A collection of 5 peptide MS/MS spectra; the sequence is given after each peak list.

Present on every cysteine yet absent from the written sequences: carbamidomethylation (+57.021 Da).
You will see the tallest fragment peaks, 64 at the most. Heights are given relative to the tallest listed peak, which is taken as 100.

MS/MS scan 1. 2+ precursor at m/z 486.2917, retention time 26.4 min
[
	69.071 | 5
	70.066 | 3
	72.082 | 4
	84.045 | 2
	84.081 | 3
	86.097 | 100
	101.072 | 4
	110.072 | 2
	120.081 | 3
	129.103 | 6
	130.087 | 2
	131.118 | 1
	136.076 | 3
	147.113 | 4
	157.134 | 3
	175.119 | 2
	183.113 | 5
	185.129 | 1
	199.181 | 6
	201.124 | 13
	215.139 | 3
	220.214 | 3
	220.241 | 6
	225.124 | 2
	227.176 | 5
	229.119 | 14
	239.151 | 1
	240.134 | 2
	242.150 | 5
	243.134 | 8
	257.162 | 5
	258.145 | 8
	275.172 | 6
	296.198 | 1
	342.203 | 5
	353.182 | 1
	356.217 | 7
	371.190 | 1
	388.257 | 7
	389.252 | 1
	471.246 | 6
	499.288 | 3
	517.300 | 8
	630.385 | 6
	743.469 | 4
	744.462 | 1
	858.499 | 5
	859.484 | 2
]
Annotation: y1 = 147.113 | y2 = 275.172 | y3 = 388.257 | y4 = 517.300 | y5 = 630.385 | y6 = 743.469 | y7 = 858.499 | b2 = 229.119 | b3 = 342.203 | y1-H2O = 129.103 | y1-NH3 = 130.087 | y2-H2O = 257.162 | y2-NH3 = 258.145 | y4-H2O = 499.288 | a2 = 201.124 | II-CO internal = 199.181 | IE-CO internal = 215.139 | IE-H2O internal = 225.124 | II internal = 227.176 | LQ internal = 242.150 | IE internal = 243.134 | IIE internal = 356.217 | DIIE internal = 471.246 | imm(E-H2O) = 84.045 | imm(K-NH3) = 84.081 | imm(L/I) = 86.097 | imm(Q) = 101.072
Interpretation: IDIIELQK (0.99)
Intensity explained: 83%
Cleavages seen: 7 of 7
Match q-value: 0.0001

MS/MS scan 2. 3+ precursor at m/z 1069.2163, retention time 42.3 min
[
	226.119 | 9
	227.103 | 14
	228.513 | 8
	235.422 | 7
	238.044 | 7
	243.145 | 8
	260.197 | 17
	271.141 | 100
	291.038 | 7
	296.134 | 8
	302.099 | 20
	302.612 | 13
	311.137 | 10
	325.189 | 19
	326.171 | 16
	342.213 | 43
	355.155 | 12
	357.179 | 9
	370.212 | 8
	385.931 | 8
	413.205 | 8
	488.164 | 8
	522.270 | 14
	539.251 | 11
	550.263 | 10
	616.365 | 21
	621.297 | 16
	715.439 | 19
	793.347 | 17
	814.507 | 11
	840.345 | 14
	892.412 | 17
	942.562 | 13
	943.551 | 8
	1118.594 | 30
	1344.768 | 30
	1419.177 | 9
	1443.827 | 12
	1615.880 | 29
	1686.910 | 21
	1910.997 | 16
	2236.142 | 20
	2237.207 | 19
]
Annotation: y2 = 260.197 | y5 = 616.365 | y6 = 715.439 | y7 = 814.507 | y8 = 942.562 | y12 = 1344.768 | y13 = 1443.827 | y15 = 1615.880 | y16 = 1686.910 | y18 = 1910.997 | y21 = 2236.142 | y21++ = 1118.594 | b3 = 271.141 | b4 = 370.212 | b6-NH3 = 539.251 | b9-NH3 = 840.345 | a3 = 243.145 | a4 = 342.213 | PE internal = 227.103 | SHA internal = 296.134 | GED internal = 302.099 | PEV internal = 326.171 | NEL internal = 357.179 | PEVS internal = 413.205 | PEVSH internal = 550.263 | PEVSHA internal = 621.297
Interpretation: VGNVGEDDAIPEVSHAGDVSTTLQVVNELLK (0.90)
Intensity explained: 73%
Cleavages seen: 13 of 30
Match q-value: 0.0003

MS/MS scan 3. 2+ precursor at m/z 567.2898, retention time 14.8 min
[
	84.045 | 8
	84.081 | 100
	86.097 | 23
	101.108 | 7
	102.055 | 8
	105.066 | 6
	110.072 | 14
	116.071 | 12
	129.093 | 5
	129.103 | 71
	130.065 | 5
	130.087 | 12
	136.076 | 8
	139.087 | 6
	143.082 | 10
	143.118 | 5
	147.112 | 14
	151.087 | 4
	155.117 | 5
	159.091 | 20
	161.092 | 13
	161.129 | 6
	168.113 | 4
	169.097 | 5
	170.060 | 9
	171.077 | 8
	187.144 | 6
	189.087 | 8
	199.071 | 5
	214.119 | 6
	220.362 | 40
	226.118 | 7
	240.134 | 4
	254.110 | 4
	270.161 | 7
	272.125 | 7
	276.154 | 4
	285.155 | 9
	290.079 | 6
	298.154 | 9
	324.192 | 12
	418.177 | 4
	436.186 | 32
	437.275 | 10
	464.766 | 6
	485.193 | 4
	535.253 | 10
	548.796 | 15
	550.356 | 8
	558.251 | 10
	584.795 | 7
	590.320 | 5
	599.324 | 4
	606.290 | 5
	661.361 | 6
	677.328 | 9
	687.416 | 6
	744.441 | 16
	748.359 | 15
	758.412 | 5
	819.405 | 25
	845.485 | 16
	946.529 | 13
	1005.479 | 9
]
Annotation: y1 = 147.112 | y2 = 276.154 | y3 = 436.186 | y4 = 535.253 | y5 = 606.290 | y6 = 677.328 | y7 = 748.359 | y8 = 819.405 | y9 = 1005.479 | b6 = 599.324 | y1-H2O = 129.103 | y1-NH3 = 130.087 | y3-H2O = 418.177 | b2-NH3 = 298.154 | a1 = 101.108 | AAA internal = 214.119 | AAAA internal = 285.155 | imm(E-H2O) = 84.045 | imm(K-NH3) = 84.081 | imm(E) = 102.055 | imm(W) = 159.091
Interpretation: KWAAAAVCEK (0.90)
Intensity explained: 50%
Cleavages seen: 9 of 9
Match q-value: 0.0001

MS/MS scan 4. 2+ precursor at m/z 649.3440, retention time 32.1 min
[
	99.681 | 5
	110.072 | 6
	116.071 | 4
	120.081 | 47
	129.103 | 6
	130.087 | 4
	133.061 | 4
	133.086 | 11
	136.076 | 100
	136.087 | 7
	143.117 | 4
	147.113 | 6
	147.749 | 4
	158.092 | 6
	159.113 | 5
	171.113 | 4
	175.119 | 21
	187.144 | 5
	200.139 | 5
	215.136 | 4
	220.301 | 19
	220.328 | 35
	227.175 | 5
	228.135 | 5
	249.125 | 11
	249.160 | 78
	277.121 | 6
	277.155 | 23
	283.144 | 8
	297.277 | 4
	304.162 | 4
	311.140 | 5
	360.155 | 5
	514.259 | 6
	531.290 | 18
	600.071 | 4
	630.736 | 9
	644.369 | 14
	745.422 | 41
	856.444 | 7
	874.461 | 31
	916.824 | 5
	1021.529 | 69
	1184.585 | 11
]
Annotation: y1 = 175.119 | y2 = 304.162 | y4 = 531.290 | y5 = 644.369 | y6 = 745.422 | y7 = 874.461 | y8 = 1021.529 | y9 = 1184.585 | b2 = 277.155 | y1-NH3 = 158.092 | y4-NH3 = 514.259 | y7-H2O = 856.444 | a2 = 249.160 | IN-CO internal = 200.139 | IN internal = 228.135 | YF-CO internal = 283.144 | YF internal = 311.140 | imm(F) = 120.081 | imm(Y) = 136.076
Interpretation: LYFETINLER (0.99)
Intensity explained: 73%
Cleavages seen: 8 of 9
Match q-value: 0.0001

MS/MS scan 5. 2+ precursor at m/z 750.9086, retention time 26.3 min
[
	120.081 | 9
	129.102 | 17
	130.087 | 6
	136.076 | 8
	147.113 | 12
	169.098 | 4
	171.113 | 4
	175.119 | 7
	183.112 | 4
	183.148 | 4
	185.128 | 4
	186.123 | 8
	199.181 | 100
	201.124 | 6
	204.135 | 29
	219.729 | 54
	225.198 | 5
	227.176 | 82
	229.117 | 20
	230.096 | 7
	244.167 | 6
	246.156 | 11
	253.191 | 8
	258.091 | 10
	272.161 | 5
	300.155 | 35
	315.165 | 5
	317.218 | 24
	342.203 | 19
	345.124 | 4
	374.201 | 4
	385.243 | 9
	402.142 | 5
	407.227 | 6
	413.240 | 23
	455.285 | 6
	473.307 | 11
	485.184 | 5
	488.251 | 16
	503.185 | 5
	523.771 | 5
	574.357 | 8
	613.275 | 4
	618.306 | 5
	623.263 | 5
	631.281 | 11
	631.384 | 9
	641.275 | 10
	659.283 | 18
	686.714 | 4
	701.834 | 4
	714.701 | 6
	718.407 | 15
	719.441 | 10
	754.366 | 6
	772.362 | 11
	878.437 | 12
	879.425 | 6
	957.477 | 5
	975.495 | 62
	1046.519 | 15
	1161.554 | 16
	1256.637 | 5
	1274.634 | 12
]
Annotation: y1 = 147.113 | y2 = 204.135 | y3 = 317.218 | y5 = 473.307 | y6 = 574.357 | y7 = 631.384 | y8 = 718.407 | y9 = 878.437 | y10 = 975.495 | y10++ = 488.251 | y11 = 1046.519 | y11++ = 523.771 | y12 = 1161.554 | y13 = 1274.634 | b2 = 227.176 | b4 = 455.285 | y1-H2O = 129.102 | y1-NH3 = 130.087 | y2-H2O = 186.123 | y10-H2O = 957.477 | y13-H2O = 1256.637 | a2 = 199.181 | AP internal = 169.098 | IG internal = 171.113 | LD-CO internal = 201.124 | LD internal = 229.117 | PC-CO internal = 230.096 | PC internal = 258.091 | LDA internal = 300.155 | GTGV internal = 315.165 | LLD internal = 342.203 | PCS internal = 345.124 | PCSG internal = 402.142 | LLDA internal = 413.240
Interpretation: ILLDAPCSGTGVIGK (0.99)
Intensity explained: 71%
Cleavages seen: 12 of 14
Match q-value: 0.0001

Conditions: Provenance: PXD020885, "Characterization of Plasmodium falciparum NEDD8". Organism: Saccharomyces cerevisiae. Proteolysis was carried out with trypsin. The spectra come from Q Exactive HF, and fragmentation was by HCD.